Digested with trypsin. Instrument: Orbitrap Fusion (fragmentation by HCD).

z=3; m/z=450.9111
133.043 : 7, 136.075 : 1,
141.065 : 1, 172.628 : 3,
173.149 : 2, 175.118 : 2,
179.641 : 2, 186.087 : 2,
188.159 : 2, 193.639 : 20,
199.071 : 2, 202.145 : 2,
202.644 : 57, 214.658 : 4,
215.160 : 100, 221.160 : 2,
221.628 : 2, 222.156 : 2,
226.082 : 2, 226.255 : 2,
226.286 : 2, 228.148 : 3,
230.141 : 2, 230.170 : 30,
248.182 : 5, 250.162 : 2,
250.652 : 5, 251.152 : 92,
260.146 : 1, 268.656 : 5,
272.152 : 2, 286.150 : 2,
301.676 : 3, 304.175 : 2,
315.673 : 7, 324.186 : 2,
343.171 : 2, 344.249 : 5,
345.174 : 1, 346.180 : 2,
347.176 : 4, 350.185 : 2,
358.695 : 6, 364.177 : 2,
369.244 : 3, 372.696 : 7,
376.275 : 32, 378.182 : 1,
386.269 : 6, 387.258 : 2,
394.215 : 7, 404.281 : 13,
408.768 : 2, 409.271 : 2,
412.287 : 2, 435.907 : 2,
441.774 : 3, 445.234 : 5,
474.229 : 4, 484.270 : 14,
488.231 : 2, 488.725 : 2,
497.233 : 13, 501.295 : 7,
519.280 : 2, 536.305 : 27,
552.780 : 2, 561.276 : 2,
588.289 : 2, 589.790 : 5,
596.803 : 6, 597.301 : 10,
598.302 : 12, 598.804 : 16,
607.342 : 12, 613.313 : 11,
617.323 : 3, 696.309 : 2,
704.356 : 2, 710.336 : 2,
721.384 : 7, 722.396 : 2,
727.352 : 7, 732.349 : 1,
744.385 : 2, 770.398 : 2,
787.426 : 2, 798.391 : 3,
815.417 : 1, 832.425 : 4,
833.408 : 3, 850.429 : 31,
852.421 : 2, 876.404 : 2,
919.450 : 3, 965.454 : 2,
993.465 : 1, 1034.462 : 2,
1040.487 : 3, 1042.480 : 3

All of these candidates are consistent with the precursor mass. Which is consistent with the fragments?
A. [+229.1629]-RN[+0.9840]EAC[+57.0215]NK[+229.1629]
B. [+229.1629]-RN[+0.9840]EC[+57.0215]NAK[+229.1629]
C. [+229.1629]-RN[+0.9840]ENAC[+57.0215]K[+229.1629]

C, that is, [+229.1629]-RN[+0.9840]ENAC[+57.0215]K[+229.1629]. Matched fragment ions of the b and y series: 10 for A, 10 for B and 17 for C.

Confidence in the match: 0.99
Annotated peaks:
376.275	y1
536.305	y2
268.656	y2(2+)
607.342	y3
304.175	y3(2+)
721.384	y4
850.429	y5
965.454	y6
386.269	b1
193.639	b1(2+)
501.295	b2
251.152	b2(2+)
315.673	b3(2+)
744.385	b4
372.696	b4(2+)
815.417	b5
488.231	b6(2+)
519.280	y2-17
260.146	y2-17(2+)
704.356	y4-17
833.408	y5-17
474.229	y6-18(2+)
484.270	b2-17
613.313	b3-17
727.352	b4-17
364.177	b4-17(2+)
798.391	b5-17
787.426	a5
445.234	precursor-17(3+)
186.087	NA internal
133.043	immonium C(cam)
230.170	tag ion